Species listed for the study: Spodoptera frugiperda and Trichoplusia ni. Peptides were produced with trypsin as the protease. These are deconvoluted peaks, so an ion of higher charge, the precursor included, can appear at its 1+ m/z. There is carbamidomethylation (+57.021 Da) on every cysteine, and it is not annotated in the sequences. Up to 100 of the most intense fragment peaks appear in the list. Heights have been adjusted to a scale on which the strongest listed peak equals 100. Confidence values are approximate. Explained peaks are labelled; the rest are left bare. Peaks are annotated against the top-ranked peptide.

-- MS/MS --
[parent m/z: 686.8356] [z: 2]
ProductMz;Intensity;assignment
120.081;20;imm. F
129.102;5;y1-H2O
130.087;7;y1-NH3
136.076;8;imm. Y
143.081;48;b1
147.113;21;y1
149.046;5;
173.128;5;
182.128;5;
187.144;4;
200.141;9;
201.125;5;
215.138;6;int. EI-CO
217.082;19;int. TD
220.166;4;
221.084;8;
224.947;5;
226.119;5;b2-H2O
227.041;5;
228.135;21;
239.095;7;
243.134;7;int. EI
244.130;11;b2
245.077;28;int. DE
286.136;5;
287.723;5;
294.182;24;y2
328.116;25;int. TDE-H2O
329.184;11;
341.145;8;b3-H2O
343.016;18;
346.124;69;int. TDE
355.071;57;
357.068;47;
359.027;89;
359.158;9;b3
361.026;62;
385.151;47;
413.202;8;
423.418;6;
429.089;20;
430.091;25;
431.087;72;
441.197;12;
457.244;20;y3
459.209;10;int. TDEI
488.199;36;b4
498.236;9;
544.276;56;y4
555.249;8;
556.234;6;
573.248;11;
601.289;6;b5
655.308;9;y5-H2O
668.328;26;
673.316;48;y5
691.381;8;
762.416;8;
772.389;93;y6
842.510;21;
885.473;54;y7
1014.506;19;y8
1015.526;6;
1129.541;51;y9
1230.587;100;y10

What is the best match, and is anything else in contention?
[Carbamyl]-VTDEIVESYFK (90%)

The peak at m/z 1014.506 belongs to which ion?
The m/z 1014.506 peak is y8, meaning the last 8 residues (EIVESYFK), charge 1+.